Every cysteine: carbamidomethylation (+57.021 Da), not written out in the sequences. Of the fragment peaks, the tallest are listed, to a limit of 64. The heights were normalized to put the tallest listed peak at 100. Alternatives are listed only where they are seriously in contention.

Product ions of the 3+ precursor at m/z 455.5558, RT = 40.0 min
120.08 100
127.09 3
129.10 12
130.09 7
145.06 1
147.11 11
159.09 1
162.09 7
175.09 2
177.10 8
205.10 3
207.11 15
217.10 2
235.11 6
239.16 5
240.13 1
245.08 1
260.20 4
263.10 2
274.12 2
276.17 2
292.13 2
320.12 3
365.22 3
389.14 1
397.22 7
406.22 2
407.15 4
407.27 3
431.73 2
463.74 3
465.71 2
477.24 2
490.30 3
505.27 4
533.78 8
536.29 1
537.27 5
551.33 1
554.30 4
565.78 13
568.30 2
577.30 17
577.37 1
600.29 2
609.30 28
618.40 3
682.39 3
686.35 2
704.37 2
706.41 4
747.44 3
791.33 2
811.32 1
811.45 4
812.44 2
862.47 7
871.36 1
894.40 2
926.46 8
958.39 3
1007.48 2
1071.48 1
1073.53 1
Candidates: {"FSGFDEKM(+15.99)FLK": "99%"}
PTMs: oxidation on M8; Mass error: -1.9 ppm; Matched intensity: 85%; Organism: Homo sapiens; Neutral mass: 1363.646 Da; Residues whose order the peaks leave open: none
Interpreted peaks: [(120.08, "imm(F)"), (129.10, "y1-H2O"), (130.09, "y1-NH3"), (145.06, "int(SG)"), (147.11, "y1"), (177.10, "int(GF-CO)"), (205.10, "int(GF)"), (207.11, "a2"), (217.10, "b2-H2O"), (235.11, "b2"), (245.08, "int(DE)"), (260.20, "y2"), (263.10, "int(FD)"), (274.12, "b3-H2O"), (292.13, "b3"), (320.12, "int(GFD)"), (397.22, "y6-H2O++"), (406.22, "y6++"), (407.15, "int(SGFD)"), (407.27, "y3"), (431.73, "y7-CH4SO++"), (463.74, "y7++"), (490.30, "y4-CH4SO"), (505.27, "y8-CH4SO++"), (533.78, "y9-CH4SO++"), (536.29, "y4-H2O"), (537.27, "y8++"), (554.30, "y4"), (565.78, "y9++"), (577.30, "y10-CH4SO++"), (600.29, "y10-H2O++"), (609.30, "y10++"), (618.40, "y5-CH4SO"), (682.39, "y5"), (747.44, "y6-CH4SO"), (862.47, "y7-CH4SO"), (894.40, "b8-CH4SO"), (926.46, "y7"), (958.39, "b8"), (1073.53, "y8")]

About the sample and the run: Sample species: Homo sapiens. Digestion: trypsin. The spectra were recorded with HCD fragmentation.